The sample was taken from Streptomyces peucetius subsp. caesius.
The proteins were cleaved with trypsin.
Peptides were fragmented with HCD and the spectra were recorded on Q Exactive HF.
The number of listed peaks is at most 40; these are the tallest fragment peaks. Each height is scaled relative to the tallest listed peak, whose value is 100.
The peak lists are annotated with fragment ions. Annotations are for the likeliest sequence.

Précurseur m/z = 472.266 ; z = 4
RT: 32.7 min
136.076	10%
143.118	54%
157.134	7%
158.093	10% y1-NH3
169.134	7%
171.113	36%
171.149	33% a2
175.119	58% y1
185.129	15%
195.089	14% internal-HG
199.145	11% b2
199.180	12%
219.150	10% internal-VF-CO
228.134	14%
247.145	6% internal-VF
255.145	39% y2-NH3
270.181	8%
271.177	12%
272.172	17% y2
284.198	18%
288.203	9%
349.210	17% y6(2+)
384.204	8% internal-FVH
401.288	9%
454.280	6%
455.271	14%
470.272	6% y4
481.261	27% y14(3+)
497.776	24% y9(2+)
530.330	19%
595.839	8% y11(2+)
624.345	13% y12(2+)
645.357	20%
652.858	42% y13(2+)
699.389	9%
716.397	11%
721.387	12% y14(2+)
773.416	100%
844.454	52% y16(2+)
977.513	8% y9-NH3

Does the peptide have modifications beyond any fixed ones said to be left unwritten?
Nope.

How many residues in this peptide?
Residue count: 18.

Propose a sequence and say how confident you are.
* VVFVHGGPVPAEARPTPR (very strong, 99%)

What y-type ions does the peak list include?
y1, y2, y4, y6, y9, y11, y12, y13, y14 and y16.

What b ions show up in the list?
b2.

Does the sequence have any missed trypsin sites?
None present.

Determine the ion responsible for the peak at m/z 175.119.
That's y1 at m/z 175.119, in other words the last residue (R), charge 1+.